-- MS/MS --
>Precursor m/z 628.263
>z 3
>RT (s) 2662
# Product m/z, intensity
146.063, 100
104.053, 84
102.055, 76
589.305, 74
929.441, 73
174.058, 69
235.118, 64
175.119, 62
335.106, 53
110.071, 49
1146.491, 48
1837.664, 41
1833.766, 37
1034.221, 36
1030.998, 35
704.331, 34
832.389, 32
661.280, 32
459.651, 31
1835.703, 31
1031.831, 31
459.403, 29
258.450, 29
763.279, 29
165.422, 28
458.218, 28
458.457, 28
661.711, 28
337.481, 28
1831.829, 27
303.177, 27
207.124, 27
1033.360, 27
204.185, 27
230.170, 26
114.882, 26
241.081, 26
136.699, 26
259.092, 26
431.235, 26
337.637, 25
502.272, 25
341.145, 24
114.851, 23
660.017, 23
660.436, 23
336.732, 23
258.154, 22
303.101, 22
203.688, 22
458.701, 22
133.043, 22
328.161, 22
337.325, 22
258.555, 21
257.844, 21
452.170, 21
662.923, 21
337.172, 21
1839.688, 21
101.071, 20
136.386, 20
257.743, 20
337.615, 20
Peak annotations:
y1 175.119
y3 303.177
y4 431.235
y5 502.272
y6 589.305
y7 704.331
y9 832.389
y10 929.441
y12 1146.491
b1 174.058
b2 303.101
a1 146.063
internal AQAG 328.161
internal PGAD 341.145
internal PHGC(cam) 452.170
imm(Q) 101.071
imm(E) 102.055
imm(M) 104.053
imm(H) 110.071
imm(C(cam)) 133.043
Candidate: (ac)-MEEAPHGC(cam)PGADSAQAGR, near certain
PTMs: acetylation on the N-terminus and carbamidomethylation on C8; Elemental formula: C74H115N25O29S2; Matched intensity: 43%; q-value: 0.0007; Protein: Cytosolic Fe-S cluster assembly factor NUBP1 (Nubp1, Q9R060); Species: Mus musculus; Precursor neutral mass: 1881.767 Da; Order not shown by the fragments: E3-H6, G7-C8, G10-A11, A16-G17

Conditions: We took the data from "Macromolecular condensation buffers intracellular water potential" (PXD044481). Taxonomy: Mus musculus. Recorded for this sample: material: primary lung fibroblasts; tmt channels: control, hypoosmotic, hyperosmotic, low temperature, high temperature (duplicates) mixed in one run. The peptides result from digestion with trypsin. Instrument: Q Exactive, HCD.